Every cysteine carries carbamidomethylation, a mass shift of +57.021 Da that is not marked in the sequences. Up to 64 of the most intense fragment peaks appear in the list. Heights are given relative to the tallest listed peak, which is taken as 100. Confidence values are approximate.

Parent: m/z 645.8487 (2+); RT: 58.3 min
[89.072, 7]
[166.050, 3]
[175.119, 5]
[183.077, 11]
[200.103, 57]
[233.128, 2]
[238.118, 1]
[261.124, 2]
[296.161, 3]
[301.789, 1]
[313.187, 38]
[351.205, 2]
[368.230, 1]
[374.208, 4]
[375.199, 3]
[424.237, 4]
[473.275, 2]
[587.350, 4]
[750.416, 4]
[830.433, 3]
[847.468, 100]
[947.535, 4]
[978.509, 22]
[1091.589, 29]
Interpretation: AQLMPYLVAER (very high, 99%)
Modifications: none; Molecular formula: C58H95N15O16S; Calculated monoisotopic mass: 1289.6802 Da; Error: +2.1 ppm; Species: Sordaria macrospora; Measured neutral mass: 1289.683 Da; Residues whose order the peaks leave open: A1-Q2, L7-V8, A9-E10
Identified fragments:
[89.072, 7] "unknown"
[166.050, 3] "unknown"
[175.119, 5] "y1"
[183.077, 11] "b2-NH3"
[200.103, 57] "b2"
[233.128, 2] "internal-PY-CO"
[238.118, 1] "unknown"
[261.124, 2] "internal-PY"
[296.161, 3] "b3-NH3"
[301.789, 1] "unknown"
[313.187, 38] "b3"
[351.205, 2] "unknown"
[368.230, 1] "unknown"
[374.208, 4] "internal-PYL"
[375.199, 3] "y3"
[424.237, 4] "y7^2"
[473.275, 2] "internal-PYLV"
[587.350, 4] "y5"
[750.416, 4] "y6"
[830.433, 3] "y7-NH3"
[847.468, 100] "y7"
[947.535, 4] "unknown"
[978.509, 22] "y8"
[1091.589, 29] "y9"

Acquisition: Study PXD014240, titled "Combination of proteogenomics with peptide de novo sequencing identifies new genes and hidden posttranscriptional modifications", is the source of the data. Biological source: Sordaria macrospora. Experimental condition: strain: R19027 (wild type); genotype: wild type; genome: PRJNA391581; material: mycelium; time: 7 days; medium: BMM liquid medium; method: trypsin digestion, pH 8. The digest was prepared with trypsin.